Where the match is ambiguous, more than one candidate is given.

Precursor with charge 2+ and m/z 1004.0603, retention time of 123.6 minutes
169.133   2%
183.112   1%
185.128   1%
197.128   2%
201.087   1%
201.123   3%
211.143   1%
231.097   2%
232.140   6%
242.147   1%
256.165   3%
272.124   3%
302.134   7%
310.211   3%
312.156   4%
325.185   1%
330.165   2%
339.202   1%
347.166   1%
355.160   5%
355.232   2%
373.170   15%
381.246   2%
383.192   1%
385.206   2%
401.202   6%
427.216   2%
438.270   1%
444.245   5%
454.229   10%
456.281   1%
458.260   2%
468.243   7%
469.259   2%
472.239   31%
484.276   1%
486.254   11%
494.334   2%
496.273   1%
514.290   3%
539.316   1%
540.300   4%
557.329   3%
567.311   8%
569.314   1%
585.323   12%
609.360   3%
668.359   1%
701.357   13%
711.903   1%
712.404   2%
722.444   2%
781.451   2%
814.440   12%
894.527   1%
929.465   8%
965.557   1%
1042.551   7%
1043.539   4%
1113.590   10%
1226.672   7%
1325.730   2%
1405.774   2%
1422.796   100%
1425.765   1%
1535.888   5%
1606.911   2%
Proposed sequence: VTEAAIPVLAIDLPSGLDGR
Probability: 99%
Other candidates: none close
Explained intensity: 85% | Order not fixed by the main ion series: V1-T2, P14-L17, G19-R20
Annotated peaks: 232.140 -> y2, 347.166 -> y3, 701.357 -> y7, 814.440 -> y8, 929.465 -> y9, 1042.551 -> y10, 1113.590 -> y11, 1226.672 -> y12, 1325.730 -> y13, 1422.796 -> y14, 711.903 -> y14(2+), 1535.888 -> y15, 1606.911 -> y16, 201.123 -> b2, 330.165 -> b3, 401.202 -> b4, 472.239 -> b5, 585.323 -> b6, 781.451 -> b8, 894.527 -> b9, 965.557 -> b10, 1405.774 -> y14-17, 183.112 -> b2-18, 312.156 -> b3-18, 383.192 -> b4-18, 454.229 -> b5-18, 567.311 -> b6-18, 444.245 -> a5, 557.329 -> a6, 169.133 -> int PV-28, 185.128 -> int AI, 197.128 -> int PV, 201.087 -> int EA, 211.143 -> int IP, 231.097 -> int TE, 256.165 -> int AAI, 272.124 -> int EAA, 302.134 -> int TEA, 310.211 -> int IPV, 373.170 -> int TEAA, 381.246 -> int AIPV, 385.206 -> int EAAI, 494.334 -> int PVLAI, 609.360 -> int PVLAID, 712.404 -> y14(2+) isotope

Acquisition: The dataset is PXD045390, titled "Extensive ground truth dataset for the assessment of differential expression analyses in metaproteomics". The peptides come from proteins digested with trypsin. Instrument = Orbitrap Exploris 480; fragmentation = HCD.